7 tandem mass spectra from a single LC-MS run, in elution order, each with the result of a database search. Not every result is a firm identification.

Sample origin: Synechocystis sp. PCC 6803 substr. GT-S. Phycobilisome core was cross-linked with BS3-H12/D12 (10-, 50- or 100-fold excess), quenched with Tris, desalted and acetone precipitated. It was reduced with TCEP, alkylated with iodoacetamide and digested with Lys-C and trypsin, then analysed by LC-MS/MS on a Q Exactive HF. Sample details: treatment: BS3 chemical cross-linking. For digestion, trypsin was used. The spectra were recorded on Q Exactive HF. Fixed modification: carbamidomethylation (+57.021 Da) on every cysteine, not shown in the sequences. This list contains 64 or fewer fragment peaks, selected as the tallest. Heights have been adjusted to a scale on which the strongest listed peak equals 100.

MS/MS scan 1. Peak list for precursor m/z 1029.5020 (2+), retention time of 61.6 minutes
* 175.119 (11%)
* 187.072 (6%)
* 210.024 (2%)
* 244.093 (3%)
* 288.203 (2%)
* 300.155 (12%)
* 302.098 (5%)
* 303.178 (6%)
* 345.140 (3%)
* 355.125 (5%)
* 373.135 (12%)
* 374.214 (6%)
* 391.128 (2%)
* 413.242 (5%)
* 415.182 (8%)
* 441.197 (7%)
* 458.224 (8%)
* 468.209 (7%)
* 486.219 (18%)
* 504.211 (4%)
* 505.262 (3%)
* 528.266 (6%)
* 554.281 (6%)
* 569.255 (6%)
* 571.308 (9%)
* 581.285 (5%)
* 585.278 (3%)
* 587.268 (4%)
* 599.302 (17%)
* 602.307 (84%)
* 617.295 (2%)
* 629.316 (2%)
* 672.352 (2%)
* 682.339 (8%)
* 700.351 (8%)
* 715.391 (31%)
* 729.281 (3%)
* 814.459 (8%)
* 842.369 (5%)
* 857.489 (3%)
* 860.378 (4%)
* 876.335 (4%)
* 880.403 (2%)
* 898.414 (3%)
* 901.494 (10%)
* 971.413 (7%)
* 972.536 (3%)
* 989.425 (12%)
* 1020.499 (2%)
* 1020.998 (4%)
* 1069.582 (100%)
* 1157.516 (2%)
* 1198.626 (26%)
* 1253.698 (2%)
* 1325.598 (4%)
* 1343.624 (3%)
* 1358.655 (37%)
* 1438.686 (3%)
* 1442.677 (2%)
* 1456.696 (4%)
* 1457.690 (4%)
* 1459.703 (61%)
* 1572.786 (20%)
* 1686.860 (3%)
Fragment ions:
* 175.12 = y1
* 303.18 = y2
* 374.21 = y3
* 602.31 = y5
* 715.39 = y6
* 814.46 = y7
* 901.49 = y8
* 972.54 = y9
* 1069.58 = y10
* 1198.63 = y11
* 1358.66 = y12
* 1459.70 = y13
* 1572.79 = y14
* 187.07 = b2
* 244.09 = b3
* 373.14 = b4
* 486.22 = b5
* 599.30 = b6
* 700.35 = b7
* 860.38 = b8
* 989.43 = b9
* 1157.52 = b11
* 1343.62 = b13
* 1456.70 = b14
* 585.28 = y5-NH3
* 1442.68 = y13-NH3
* 355.13 = b4-H2O
* 468.21 = b5-H2O
* 682.34 = b7-H2O
* 842.37 = b8-H2O
* 971.41 = b9-H2O
* 1325.60 = b13-H2O
* 1438.69 = b14-H2O
* 345.14 = a4
* 458.22 = a5
* 571.31 = a6
* 672.35 = a7
* 1020.50 = p-H2O(2+)
* 1021.00 = p-NH3(2+)
* 300.16 = internal-GEL
* 302.10 = internal-DGE
* 391.13 = internal-TCE
* 413.24 = internal-GELL
* 415.18 = internal-DGEL
* 504.21 = internal-LTCE
* 1457.69 = b14 13C
Likeliest peptide: ADGELLTCEPASVLPMAQR
Certainty: high, 99%
Formula: C86H144N24O30S2
Intensity explained: 90%
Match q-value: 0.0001

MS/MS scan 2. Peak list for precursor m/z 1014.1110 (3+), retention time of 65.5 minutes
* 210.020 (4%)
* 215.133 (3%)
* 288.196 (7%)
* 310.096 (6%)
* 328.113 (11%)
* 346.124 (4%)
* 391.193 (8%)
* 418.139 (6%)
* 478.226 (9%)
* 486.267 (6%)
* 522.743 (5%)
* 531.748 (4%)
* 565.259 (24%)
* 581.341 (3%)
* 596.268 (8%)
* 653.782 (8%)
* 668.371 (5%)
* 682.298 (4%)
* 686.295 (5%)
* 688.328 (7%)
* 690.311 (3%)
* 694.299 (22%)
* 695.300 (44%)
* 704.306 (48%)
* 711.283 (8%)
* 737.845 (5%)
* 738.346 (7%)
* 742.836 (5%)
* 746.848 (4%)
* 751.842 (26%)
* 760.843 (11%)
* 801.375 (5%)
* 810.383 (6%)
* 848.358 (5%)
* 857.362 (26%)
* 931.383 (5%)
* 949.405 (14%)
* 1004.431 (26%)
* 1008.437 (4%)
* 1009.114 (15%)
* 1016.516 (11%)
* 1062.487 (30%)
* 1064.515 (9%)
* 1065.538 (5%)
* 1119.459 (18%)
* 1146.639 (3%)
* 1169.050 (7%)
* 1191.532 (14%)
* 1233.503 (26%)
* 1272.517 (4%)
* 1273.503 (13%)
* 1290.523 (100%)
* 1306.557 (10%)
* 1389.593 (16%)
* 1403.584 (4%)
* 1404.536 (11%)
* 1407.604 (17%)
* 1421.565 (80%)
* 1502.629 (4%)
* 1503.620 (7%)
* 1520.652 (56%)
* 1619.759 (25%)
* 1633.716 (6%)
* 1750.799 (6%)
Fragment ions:
* 391.19 = y3
* 478.23 = y4
* 565.26 = y5
* 694.30 = y6
* 857.36 = y7
* 1004.43 = y8
* 1119.46 = y9
* 1233.50 = y10
* 1290.52 = y11
* 1421.57 = y12
* 711.28 = y12(2+)
* 1633.72 = y14
* 486.27 = b4
* 688.33 = b6
* 848.36 = b7
* 949.41 = b8
* 1062.49 = b9
* 531.75 = b9(2+)
* 1191.53 = b10
* 596.27 = b10(2+)
* 1306.56 = b11
* 653.78 = b11(2+)
* 1407.60 = b12
* 704.31 = b12(2+)
* 760.84 = b13(2+)
* 1619.76 = b14
* 810.38 = b14(2+)
* 1750.80 = b15
* 1272.52 = y11-H2O
* 1273.50 = y11-NH3
* 1404.54 = y12-NH3
* 1502.63 = y13-H2O
* 522.74 = b9-H2O(2+)
* 1389.59 = b12-H2O
* 695.30 = b12-H2O(2+)
* 751.84 = b13-H2O(2+)
* 801.38 = b14-H2O(2+)
* 1008.44 = p-NH3(3+)
* 1520.65 = p(2+)
* 328.11 = internal-EDT-H2O
* 346.12 = internal-EDT
* 418.14 = internal-MGND
Likeliest peptide: SRIESDCTIEDTLVMGNDFYESSSER
Certainty: high, 99%
Formula: C124H194N34O51S2
Intensity explained: 86%
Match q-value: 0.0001

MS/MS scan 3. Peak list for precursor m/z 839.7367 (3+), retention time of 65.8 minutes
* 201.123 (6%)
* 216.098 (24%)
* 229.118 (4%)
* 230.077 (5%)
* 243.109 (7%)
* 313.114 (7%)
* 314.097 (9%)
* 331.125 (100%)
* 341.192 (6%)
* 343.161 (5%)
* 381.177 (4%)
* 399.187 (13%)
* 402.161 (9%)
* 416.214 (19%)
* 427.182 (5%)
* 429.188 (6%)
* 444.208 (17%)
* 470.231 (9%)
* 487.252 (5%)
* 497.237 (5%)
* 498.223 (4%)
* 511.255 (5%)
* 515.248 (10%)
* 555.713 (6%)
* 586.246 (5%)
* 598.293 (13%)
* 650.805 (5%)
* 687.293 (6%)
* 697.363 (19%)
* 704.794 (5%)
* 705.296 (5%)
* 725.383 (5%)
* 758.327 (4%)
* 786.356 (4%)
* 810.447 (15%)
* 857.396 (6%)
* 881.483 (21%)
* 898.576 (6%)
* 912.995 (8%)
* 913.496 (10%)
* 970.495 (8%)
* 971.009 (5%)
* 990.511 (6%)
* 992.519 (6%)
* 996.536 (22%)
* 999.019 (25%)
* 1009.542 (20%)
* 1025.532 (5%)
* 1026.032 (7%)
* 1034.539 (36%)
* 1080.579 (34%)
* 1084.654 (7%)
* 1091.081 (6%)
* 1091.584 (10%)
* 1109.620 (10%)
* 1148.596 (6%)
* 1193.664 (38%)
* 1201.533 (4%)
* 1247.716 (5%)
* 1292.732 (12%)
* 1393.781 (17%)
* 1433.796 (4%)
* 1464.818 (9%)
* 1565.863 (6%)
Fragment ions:
* 511.26 = y4
* 725.38 = y6
* 996.54 = y9
* 1109.62 = y10
* 990.51 = y19(2+)
Likeliest peptide: MTAM(ox)SNASDNAGQLIGTLTLSYNK
Certainty: low, 45%
Other contenders: M(ox)TAMSNASDNAGQLIGTLTLSYNK (very low, 15%)
The peaks do not settle the modification site.

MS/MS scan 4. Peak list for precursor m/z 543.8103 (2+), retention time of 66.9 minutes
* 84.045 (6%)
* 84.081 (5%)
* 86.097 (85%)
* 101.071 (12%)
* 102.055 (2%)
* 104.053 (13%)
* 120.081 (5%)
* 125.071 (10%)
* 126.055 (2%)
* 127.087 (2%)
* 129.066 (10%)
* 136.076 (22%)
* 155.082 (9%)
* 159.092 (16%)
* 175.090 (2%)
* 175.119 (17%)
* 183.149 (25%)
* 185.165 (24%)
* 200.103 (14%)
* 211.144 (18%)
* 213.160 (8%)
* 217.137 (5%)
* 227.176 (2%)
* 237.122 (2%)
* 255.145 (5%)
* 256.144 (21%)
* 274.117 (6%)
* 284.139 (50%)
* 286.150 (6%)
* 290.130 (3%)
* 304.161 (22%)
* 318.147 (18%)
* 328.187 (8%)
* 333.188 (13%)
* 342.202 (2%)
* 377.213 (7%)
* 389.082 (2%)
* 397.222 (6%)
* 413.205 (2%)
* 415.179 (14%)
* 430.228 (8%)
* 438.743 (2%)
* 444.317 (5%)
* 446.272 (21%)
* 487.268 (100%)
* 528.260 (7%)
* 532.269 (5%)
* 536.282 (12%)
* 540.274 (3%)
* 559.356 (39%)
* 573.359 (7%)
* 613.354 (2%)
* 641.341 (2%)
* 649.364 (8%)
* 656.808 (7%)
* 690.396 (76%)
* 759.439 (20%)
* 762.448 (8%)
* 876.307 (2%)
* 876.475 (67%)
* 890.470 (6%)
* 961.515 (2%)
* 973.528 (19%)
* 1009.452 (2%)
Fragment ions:
* 175.12 = y1
* 333.19 = y3
* 446.27 = y4
* 559.36 = y5
* 690.40 = y6
* 876.48 = y7
* 438.74 = y7(2+)
* 973.53 = y8
* 487.27 = y8(2+)
* 211.14 = b2
* 397.22 = b3
* 528.26 = b4
* 641.34 = b5
* 430.23 = y7-NH3(2+)
* 183.15 = a2
* 613.35 = a5
* 227.18 = internal-LL
* 256.14 = internal-PW-CO
* 284.14 = internal-PW
* 415.18 = internal-PWM
* 86.10 = imm. L/I
* 104.05 = imm. M
* 159.09 = imm. W
Likeliest peptide: IPWMLLSAR
Certainty: high, 99%
Formula: C51H83N13O11S
Intensity explained: 67%
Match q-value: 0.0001

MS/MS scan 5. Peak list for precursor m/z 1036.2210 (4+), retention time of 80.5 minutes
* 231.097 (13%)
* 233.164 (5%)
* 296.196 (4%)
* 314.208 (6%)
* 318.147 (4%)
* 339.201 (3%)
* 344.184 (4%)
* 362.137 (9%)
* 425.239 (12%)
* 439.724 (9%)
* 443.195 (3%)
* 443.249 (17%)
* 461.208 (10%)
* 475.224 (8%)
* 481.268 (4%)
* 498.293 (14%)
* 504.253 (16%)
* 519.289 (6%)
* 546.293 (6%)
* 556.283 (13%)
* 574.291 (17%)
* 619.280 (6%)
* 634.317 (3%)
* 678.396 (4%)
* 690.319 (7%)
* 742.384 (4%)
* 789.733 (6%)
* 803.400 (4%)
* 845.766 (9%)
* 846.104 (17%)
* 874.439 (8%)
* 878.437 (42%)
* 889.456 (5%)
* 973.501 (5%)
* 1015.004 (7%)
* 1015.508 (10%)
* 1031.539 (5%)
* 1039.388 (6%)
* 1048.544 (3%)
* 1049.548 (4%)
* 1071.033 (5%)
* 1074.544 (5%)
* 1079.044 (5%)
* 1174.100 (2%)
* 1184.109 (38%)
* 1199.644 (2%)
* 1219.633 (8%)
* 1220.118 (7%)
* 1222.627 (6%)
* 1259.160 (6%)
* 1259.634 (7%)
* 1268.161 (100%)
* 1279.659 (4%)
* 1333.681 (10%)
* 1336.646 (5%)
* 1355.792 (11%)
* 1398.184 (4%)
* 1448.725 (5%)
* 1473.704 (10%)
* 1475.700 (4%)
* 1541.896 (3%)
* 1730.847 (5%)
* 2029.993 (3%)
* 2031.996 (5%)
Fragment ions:
* 519.29 = y5
* 634.32 = y6
* 878.44 = y8
* 439.72 = y8(2+)
* 1048.54 = y10
* 574.29 = b5
* 556.28 = b5-H2O
* 233.16 = a2
* 546.29 = a5
* 1049.55 = y10 13C
Likeliest peptide: FIDTPGIWQHCSFYYDQLDENSFTEGIPFDGSSIR
Certainty: low, 60%

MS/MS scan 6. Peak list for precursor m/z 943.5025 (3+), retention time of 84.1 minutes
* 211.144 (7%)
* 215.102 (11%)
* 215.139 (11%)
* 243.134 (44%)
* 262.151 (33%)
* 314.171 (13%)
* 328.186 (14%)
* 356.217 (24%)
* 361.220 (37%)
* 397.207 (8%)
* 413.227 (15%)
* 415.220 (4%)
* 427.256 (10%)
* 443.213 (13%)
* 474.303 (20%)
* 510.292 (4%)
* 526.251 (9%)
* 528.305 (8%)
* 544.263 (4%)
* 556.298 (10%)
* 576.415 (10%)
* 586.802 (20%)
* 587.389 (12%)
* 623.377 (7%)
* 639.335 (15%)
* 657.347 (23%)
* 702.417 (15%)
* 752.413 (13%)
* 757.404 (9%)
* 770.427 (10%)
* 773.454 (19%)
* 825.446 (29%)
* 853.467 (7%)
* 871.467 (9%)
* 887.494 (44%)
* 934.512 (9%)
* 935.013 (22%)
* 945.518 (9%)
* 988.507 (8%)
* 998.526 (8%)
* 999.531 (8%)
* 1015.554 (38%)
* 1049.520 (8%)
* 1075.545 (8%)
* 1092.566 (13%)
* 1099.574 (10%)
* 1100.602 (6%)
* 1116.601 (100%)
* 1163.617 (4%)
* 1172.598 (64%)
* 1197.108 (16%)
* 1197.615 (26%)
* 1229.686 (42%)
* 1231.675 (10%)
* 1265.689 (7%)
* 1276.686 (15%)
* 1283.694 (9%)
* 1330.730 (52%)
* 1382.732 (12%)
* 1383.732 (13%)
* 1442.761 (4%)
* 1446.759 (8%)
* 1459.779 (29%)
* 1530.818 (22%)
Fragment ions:
* 825.45 = y7
* 413.23 = y7(2+)
* 988.51 = y8
* 1075.55 = y9
* 1172.60 = y10
* 586.80 = y10(2+)
* 1382.73 = y12
* 1283.69 = b11
* 1446.76 = b12
* 1265.69 = b11-H2O
* 1383.73 = y12 13C
Likeliest peptide: LLQPLELNNTFYPIPSYPPDILDR
Certainty: fairly high, 90%
Formula: C133H202N30O38
Intensity explained: 17%
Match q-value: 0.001
Looks chimeric with: LEIAETLTQNADLIVSR (2+, m/z 943.51): b2 243.13, y2 262.15, b3 356.22, y3 361.22, b4 427.26, y4 474.30, b5 556.30, y5 587.39, b6 657.35, y6 702.42, b7 770.43, y7 773.45, y8 887.49, b9 999.53, y9 1015.55, y10 1116.60, y11 1229.69, y12 1330.73, y13 1459.78, y14 1530.82

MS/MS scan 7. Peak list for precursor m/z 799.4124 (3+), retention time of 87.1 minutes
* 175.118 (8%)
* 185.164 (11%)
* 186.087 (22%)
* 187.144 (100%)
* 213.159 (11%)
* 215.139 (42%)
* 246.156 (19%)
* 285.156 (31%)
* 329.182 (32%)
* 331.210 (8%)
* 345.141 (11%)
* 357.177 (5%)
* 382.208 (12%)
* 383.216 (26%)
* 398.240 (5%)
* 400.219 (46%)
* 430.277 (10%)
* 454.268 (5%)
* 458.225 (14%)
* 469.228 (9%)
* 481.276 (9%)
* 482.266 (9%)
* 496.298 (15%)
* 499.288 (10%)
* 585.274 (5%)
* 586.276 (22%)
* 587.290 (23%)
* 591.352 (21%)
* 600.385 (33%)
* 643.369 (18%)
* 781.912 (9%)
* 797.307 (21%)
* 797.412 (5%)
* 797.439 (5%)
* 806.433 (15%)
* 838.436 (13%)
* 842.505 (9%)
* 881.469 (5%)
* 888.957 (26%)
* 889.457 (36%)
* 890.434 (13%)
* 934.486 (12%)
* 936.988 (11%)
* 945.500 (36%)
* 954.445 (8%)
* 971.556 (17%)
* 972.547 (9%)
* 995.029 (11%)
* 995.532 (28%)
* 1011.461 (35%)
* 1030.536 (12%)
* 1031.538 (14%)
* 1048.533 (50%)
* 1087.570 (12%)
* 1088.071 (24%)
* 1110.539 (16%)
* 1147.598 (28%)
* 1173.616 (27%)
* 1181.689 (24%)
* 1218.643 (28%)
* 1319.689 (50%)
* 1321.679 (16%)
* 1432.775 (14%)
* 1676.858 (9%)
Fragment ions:
* 954.45 = y8
* 1011.46 = y9
* 1110.54 = y10
* 890.43 = b7
* 1173.62 = b10
Likeliest peptide: YVRPDQMILGIVGDFDSETIK
Certainty: fairly high, 90%
Formula: C107H170N26O34S
Intensity explained: 8%
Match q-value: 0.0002